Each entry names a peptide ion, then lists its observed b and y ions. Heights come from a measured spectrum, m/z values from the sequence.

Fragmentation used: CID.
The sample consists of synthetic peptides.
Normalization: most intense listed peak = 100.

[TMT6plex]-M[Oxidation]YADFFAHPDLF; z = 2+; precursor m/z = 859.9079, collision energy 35
279.170 ... 2.8 y2
377.206 ... 4.2 b1
491.250 ... 37.5 y4
540.269 ... 4.2 b2
554.759 ... 1.4 y9^2+
590.277 ... 1.4 y10^2+
611.306 ... 5.6 b3
614.787 ... 34.7 b8^2+
628.309 ... 11.1 y5
663.313 ... 8.3 b9^2+
699.346 ... 11.1 y6
720.826 ... 63.9 b10^2+
726.333 ... 30.6 b4
777.368 ... 100.0 b11^2+
846.414 ... 2.8 y7
873.401 ... 9.7 b5
993.483 ... 20.8 y8
1020.470 ... 16.7 b6
1091.507 ... 59.7 b7
1108.510 ... 1.4 y9
1179.547 ... 2.8 y10
1228.566 ... 66.7 b8
1342.610 ... 2.8 y11

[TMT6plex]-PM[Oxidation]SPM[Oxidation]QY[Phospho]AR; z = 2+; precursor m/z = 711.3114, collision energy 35
246.156 ... 3.0 y2
327.223 ... 4.0 b1
382.643 ... 4.0 y5^2+
431.170 ... 2.0 y6^2+
474.258 ... 44.0 b2
489.186 ... 15.0 y3
548.204 ... 8.0 y8^2+
561.290 ... 71.0 b3
617.244 ... 38.0 y4
658.343 ... 100.0 b4
764.280 ... 24.0 y5
805.379 ... 20.0 b5
861.332 ... 62.0 y6
933.437 ... 16.0 b6
948.365 ... 46.0 y7
1095.400 ... 5.0 y8
1176.467 ... 11.0 b7
1247.504 ... 40.0 b8

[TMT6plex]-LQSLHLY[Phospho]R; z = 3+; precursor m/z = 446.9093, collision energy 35
175.119 ... 4.0 y1
334.649 ... 100.0 y4^2+
343.254 ... 4.0 b1
391.191 ... 26.0 y5^2+
404.748 ... 44.0 b5^2+
418.149 ... 47.0 y2
434.707 ... 11.0 y6^2+
461.290 ... 4.0 b6^2+
471.313 ... 7.0 b2
531.233 ... 78.0 y3
558.345 ... 36.0 b3
582.804 ... 9.0 b7^2+
668.292 ... 40.0 y4
671.429 ... 61.0 b4
808.488 ... 3.0 b5
868.408 ... 2.0 y6

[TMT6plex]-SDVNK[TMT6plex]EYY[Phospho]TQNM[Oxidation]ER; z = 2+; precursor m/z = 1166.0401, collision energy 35
432.229 ... 63.0 b2
451.197 ... 3.0 y3
531.298 ... 17.0 b3
565.240 ... 9.0 y4
645.341 ... 17.0 b4
693.298 ... 13.0 y5
769.371 ... 3.0 b8^2+
794.346 ... 22.0 y6
819.894 ... 2.0 b9^2+
843.873 ... 1.0 y10^2+
883.924 ... 6.0 b10^2+
900.895 ... 27.0 y11^2+
940.945 ... 11.0 b11^2+
950.429 ... 56.0 y12^2+
1002.598 ... 56.0 b5
1007.943 ... 37.0 y13^2+
1014.463 ... 8.0 b12^2+
1037.376 ... 23.0 y7
1078.984 ... 45.0 b13^2+
1131.641 ... 100.0 b6
1200.439 ... 34.0 y8
1294.704 ... 29.0 b7
1329.482 ... 3.0 y9
1537.734 ... 13.0 b8
1638.782 ... 8.0 b9
1686.740 ... 9.0 y10
1766.840 ... 8.0 b10
1800.783 ... 8.0 y11
1880.883 ... 9.0 b11
1899.851 ... 20.0 y12

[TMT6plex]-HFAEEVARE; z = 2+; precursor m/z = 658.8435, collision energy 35
304.162 ... 4.0 y2
357.692 ... 6.0 b4^2+
366.680 ... 2.0 y6^2+
367.229 ... 20.0 b1
375.199 ... 2.0 y3
402.198 ... 1.0 y7^2+
422.214 ... 17.0 b5^2+
471.748 ... 12.0 b6^2+
474.267 ... 28.0 y4
475.733 ... 6.0 y8^2+
507.266 ... 3.0 b7^2+
514.298 ... 18.0 b2
585.335 ... 100.0 b3
603.310 ... 28.0 y5
714.377 ... 27.0 b4
732.352 ... 9.0 y6
803.389 ... 28.0 y7
843.420 ... 36.0 b5
942.488 ... 14.0 b6
950.458 ... 57.0 y8
1013.525 ... 12.0 b7

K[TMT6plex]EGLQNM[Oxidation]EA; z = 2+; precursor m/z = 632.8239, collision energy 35
219.098 ... 1.0 y2
366.133 ... 8.0 y3
450.261 ... 2.0 b6^2+
480.176 ... 20.0 y4
487.308 ... 18.0 b2
523.779 ... 42.0 b7^2+
544.329 ... 8.0 b3
588.300 ... 100.0 b8^2+
608.234 ... 11.0 y5
657.413 ... 18.0 b4
721.319 ... 3.0 y6
778.340 ... 11.0 y7
785.472 ... 34.0 b5
899.515 ... 12.0 b6
1046.550 ... 4.0 b7

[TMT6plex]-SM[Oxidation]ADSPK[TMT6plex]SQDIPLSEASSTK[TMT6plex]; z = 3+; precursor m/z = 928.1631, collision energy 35
376.276 ... 3.0 y1
477.323 ... 6.1 y2
564.355 ... 6.1 y3
574.822 ... 6.1 y9^2+
650.302 ... 18.2 b4
651.387 ... 15.1 y4
703.871 ... 3.0 b9^2+
722.425 ... 12.1 y5
761.385 ... 100.0 b10^2+
817.927 ... 30.3 b11^2+
851.467 ... 6.1 y6
938.499 ... 9.1 y7
1023.578 ... 6.1 y15^2+
1031.032 ... 9.1 b15^2+
1051.583 ... 3.0 y8
1066.551 ... 6.1 b16^2+
1067.094 ... 84.9 y16^2+
1110.067 ... 3.0 b17^2+
1148.636 ... 51.5 y9
1233.644 ... 3.0 y19^2+
1261.720 ... 45.5 y10

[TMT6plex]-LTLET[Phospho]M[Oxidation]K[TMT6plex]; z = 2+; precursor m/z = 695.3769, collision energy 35
343.254 ... 7.0 b1
376.276 ... 12.0 y1
444.302 ... 4.0 b2
523.311 ... 23.0 y2
524.253 ... 6.0 y6^2+
557.386 ... 5.0 b3
686.429 ... 100.0 b4
704.325 ... 3.0 y3
833.368 ... 1.0 y4
867.443 ... 2.0 b5
946.452 ... 4.0 y5
1014.478 ... 4.0 b6
1047.500 ... 6.0 y6

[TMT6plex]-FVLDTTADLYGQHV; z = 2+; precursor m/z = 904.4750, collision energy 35
255.145 ... 3.0 y2
377.239 ... 10.0 b1
383.204 ... 1.0 y3
440.225 ... 11.0 y4
476.307 ... 15.0 b2
502.246 ... 3.0 y9^2+
589.391 ... 13.0 b3
603.289 ... 18.0 y5
704.418 ... 65.0 b4
716.373 ... 36.0 y6
805.466 ... 15.0 b5
831.400 ... 30.0 y7
845.936 ... 100.0 b13^2+
906.513 ... 3.0 b6
977.551 ... 11.0 b7
1003.484 ... 5.0 y9
1092.578 ... 91.0 b8
1104.532 ... 29.0 y10
1205.661 ... 43.0 b9
1219.559 ... 7.0 y11
1332.643 ... 9.0 y12
1368.725 ... 32.0 b10
1425.746 ... 15.0 b11
1431.711 ... 6.0 y13
1553.805 ... 50.0 b12

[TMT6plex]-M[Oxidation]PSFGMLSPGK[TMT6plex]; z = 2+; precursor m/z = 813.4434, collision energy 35
376.276 ... 20.0 y1
377.206 ... 38.0 b1
433.297 ... 4.0 y2
459.768 ... 1.0 y7^2+
474.258 ... 1.0 b2
530.350 ... 88.0 y3
533.302 ... 2.0 y8^2+
561.290 ... 3.0 b3
617.382 ... 43.0 y4
708.359 ... 11.0 b4
730.466 ... 20.0 y5
765.380 ... 9.0 b5
861.507 ... 11.0 y6
896.421 ... 9.0 b6
918.528 ... 24.0 y7
1009.505 ... 16.0 b7
1065.596 ... 11.0 y8
1096.537 ... 29.0 b8
1152.628 ... 4.0 y9
1249.681 ... 100.0 y10
1250.611 ... 46.0 b10

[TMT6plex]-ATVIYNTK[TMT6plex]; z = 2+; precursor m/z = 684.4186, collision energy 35
301.207 ... 29.0 b1
376.276 ... 56.0 y1
377.718 ... 11.0 y4^2+
402.255 ... 43.0 b2
434.260 ... 1.0 y5^2+
477.323 ... 39.0 y2
483.795 ... 16.0 y6^2+
501.323 ... 74.0 b3
534.319 ... 4.0 y7^2+
591.366 ... 46.0 y3
614.407 ... 74.0 b4
754.430 ... 100.0 y4
777.471 ... 34.0 b5
867.514 ... 86.0 y5
891.514 ... 25.0 b6
966.582 ... 34.0 y6
992.561 ... 19.0 b7
1067.630 ... 43.0 y7

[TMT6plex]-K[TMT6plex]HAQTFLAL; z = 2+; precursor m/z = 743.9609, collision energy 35
462.295 ... 14.0 b4^2+
512.819 ... 12.0 b5^2+
564.339 ... 6.0 y5
586.353 ... 64.0 b6^2+
587.428 ... 13.0 b1
642.895 ... 53.0 b7^2+
678.414 ... 100.0 b8^2+
724.487 ... 3.0 b2
795.524 ... 3.0 b3
900.494 ... 2.0 y8
923.583 ... 2.0 b4